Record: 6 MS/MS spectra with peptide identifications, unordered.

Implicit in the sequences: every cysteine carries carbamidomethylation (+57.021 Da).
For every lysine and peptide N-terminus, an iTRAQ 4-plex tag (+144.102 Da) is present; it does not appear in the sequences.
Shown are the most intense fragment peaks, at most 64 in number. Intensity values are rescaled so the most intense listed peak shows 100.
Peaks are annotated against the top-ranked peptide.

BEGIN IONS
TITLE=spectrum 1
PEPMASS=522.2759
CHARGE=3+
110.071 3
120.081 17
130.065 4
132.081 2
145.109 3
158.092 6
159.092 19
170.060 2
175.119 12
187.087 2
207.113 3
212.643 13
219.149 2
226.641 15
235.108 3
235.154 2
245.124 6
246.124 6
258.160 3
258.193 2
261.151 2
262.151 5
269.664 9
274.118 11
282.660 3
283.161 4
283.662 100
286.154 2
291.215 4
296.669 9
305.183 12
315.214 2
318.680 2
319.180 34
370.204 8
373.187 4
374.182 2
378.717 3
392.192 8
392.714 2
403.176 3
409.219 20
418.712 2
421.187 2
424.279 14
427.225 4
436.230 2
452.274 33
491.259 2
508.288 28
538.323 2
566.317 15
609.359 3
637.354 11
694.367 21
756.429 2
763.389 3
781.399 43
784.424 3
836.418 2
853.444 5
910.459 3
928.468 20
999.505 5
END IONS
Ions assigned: y1 175.119, y2 262.151, y3 409.219, y4 508.288, y5 694.367, y6 781.399, y7 928.468, y8 999.505, b1 258.193, b2 315.214, b3 452.274, b3(2+) 226.641, b4 566.317, b4(2+) 283.662, b5 637.354, b5(2+) 319.180, b6 784.424, b6(2+) 392.714, b7(2+) 436.230, y1-17 158.092, y2-17 245.124, y3-17 392.192, y4-17 491.259, y6-18 763.389, y7-18 910.459, b7-18 853.444, b7-18(2+) 427.225, a3 424.279, a4 538.323, a5 609.359, a6 756.429, FS-28 internal 207.113, FS internal 235.108, SW-28 internal 246.124, WV-28 internal 258.160, SW internal 274.118, WV internal 286.154, SWV internal 373.187, FSW-18 internal 403.176, FSW internal 421.187, Imm-H 110.071, Imm-F 120.081, Imm-W 159.092, whole tag 145.109
Peptide matches: {"LGHNAFSWVFSR": "99%"}
Modifications: only the fixed ones; Formula: C71[13C]3H105N20[15N]O17; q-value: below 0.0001; Measured neutral mass: 1563.806 Da

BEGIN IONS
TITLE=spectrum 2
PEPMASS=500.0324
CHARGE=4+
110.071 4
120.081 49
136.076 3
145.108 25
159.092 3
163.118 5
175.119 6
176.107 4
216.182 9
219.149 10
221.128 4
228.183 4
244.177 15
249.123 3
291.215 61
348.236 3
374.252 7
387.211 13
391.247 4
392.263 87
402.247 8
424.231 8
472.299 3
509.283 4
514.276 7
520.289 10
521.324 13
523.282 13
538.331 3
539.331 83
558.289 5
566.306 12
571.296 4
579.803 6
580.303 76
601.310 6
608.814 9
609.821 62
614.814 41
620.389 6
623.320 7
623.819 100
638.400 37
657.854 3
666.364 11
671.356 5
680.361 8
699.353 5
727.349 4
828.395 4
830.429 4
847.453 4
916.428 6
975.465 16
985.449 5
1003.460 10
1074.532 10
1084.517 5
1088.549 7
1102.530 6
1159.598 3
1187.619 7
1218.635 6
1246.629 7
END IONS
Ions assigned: y1 291.215, y2 392.263, y3 539.331, y4 638.400, b1 244.177, b2 391.247, b3 520.289, b6 847.453, b6(2+) 424.231, b8(2+) 523.282, b9 1159.598, b9(2+) 580.303, b10 1246.629, b10(2+) 623.819, b11(2+) 680.361, y2-18 374.252, y3-18 521.324, y4-18 620.389, b6-17 830.429, b8-18(2+) 514.276, b9-18(2+) 571.296, b10-18(2+) 614.814, b11-18(2+) 671.356, a1 216.182, a10 1218.635, FT-28 internal 221.128, FT internal 249.123, Imm-F 120.081, whole tag 145.108
Peptide matches: {"VFEGNRPTNSIVFTK": "99%"}
Modifications: only the fixed ones; Formula: C85[13C]6H145N23[15N]2O25; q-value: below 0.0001; Measured neutral mass: 1996.100 Da

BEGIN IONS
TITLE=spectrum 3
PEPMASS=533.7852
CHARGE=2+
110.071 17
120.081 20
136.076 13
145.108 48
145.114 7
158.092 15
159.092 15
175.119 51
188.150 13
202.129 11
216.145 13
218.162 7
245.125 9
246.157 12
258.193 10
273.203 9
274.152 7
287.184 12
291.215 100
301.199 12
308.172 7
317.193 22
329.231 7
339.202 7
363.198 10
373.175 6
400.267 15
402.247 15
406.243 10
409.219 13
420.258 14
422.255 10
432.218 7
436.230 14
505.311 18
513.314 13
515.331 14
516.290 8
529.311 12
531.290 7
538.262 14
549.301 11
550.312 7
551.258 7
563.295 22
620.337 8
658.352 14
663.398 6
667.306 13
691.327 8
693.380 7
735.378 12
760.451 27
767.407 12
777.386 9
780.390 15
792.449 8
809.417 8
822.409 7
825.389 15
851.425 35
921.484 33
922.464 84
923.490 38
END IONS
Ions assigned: y1 175.119, y3 409.219, y4 538.262, y5 667.306, y6 780.390, y7 851.425, b1 216.145, b2 287.184, b3 400.267, b4 529.311, b5 658.352, y1-17 158.092, y2-17 245.125, a1 188.150, Imm-F 120.081, whole tag 145.108
Peptide matches: {"AALEEFSR": "99%"}
Modifications: only the fixed ones; Formula: C44[13C]3H75N12[15N]O15; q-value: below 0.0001; Measured neutral mass: 1065.556 Da

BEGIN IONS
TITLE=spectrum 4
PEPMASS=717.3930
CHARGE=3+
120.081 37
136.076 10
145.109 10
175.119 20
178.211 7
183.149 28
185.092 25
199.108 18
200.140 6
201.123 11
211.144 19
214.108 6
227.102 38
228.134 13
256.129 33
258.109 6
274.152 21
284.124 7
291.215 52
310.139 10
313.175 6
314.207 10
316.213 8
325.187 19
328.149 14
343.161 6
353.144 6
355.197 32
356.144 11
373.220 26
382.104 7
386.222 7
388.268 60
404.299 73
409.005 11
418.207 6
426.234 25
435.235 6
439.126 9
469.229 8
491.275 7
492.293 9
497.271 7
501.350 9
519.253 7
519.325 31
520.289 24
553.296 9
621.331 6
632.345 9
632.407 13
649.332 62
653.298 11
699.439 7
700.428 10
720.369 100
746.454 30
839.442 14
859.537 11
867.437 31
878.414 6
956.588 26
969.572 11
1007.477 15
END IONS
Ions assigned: y1 291.215, y2 404.299, y3 519.325, y4 632.407, y5 746.454, y6 859.537, y7 956.588, b1 274.152, b2 373.220, b3 520.289, b4 649.332, b5 720.369, b6 867.437, a3 492.293, a6 839.442, PI-28 internal 183.149, TP internal 199.108, IN-28 internal 200.140, PI internal 211.144, PE internal 227.102, IN internal 228.134, PET-18 internal 310.139, PIN internal 325.187, PET internal 328.149, NID internal 343.161, TPIN internal 426.234, PINID internal 553.296, Imm-F 120.081, whole tag 145.109
Peptide matches: {"EVFEAFPETPINIDIK": "99%"}
Modifications: only the fixed ones; Formula: C95[13C]6H156N20[15N]2O29; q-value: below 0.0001; Measured neutral mass: 2149.157 Da

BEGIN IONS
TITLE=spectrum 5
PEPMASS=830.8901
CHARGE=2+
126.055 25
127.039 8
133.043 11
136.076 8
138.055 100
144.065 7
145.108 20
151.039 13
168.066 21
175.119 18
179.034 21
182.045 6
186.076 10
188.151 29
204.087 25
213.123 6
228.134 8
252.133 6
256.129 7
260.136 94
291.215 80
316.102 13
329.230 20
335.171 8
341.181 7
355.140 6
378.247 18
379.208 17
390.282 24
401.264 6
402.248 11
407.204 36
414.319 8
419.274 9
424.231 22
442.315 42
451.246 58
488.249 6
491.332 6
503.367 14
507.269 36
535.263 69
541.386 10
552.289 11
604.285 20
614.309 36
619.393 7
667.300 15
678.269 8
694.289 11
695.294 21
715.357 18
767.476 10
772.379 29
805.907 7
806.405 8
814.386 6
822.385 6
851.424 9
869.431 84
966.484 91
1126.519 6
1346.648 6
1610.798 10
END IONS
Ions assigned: y1 291.215, y2 451.246, y3 614.309, y4 715.357, y5 772.379, y6 869.431, y7 966.484, y8 1126.519, b1 260.136, b2 407.204, b3 535.263, b4 695.294, y6-18 851.424, b4-17 678.269, a2 379.208, a3 507.269, a4 667.300, PPG internal 252.133, PGT internal 256.129, Imm-C(cam) 133.043, Imm-Y 136.076, whole tag 145.108
Peptide matches: {"DFQCPPGTYCK": "99%"}
Modifications: only the fixed ones; Formula: C67[13C]6H109N17[15N]2O21S2; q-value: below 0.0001; Measured neutral mass: 1659.766 Da

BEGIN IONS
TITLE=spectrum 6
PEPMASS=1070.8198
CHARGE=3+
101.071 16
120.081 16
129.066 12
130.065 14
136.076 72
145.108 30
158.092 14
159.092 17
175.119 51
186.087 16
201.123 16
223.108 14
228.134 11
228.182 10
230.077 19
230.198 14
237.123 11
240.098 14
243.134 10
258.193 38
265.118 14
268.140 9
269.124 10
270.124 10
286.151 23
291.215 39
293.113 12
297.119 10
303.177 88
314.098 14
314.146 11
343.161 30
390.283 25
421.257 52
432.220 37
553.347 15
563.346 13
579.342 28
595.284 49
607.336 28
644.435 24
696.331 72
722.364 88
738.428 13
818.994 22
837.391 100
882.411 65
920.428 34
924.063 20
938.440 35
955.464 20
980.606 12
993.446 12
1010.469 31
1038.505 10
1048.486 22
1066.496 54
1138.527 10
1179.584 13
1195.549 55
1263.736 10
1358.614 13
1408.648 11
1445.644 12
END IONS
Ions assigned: y1 175.119, y2 303.177, y3 432.220, y4 595.284, y5 696.331, y6 882.411, y7 1010.469, y8 1138.527, y9 1195.549, y10 1358.614, y11 1445.644, b1 258.193, b2 421.257, b3 607.336, b4 722.364, b5 837.391, b6 938.440, b7 1066.496, b8 1179.584, b10 1408.648, y1-17 158.092, y2-17 286.151, y7-17 993.446, b6-18 920.428, b7-18 1048.486, a1 230.198, a3 579.342, a7 1038.505, GQ internal 186.087, LN internal 228.134, ND internal 230.077, TY-28 internal 237.123, LE internal 243.134, TY internal 265.118, YE internal 293.113, GQQ internal 314.146, LND internal 343.161, Imm-Q 101.071, Imm-Y 136.076, Imm-W 159.092, whole tag 145.108
Peptide matches: {"LYWDDTQLNDLEDSYGQQWTYEQR": "99%"}
Modifications: only the fixed ones; Formula: C140[13C]3H200N35[15N]O49; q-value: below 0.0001; Measured neutral mass: 3209.438 Da

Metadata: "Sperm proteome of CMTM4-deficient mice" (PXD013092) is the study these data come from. The sample comes from Mus musculus. Recorded for this sample: material: sperm; itraq mix: Cmtm4 knockout and wild type. The proteins underwent trypsin digestion. Note that the instrument was Q Exactive.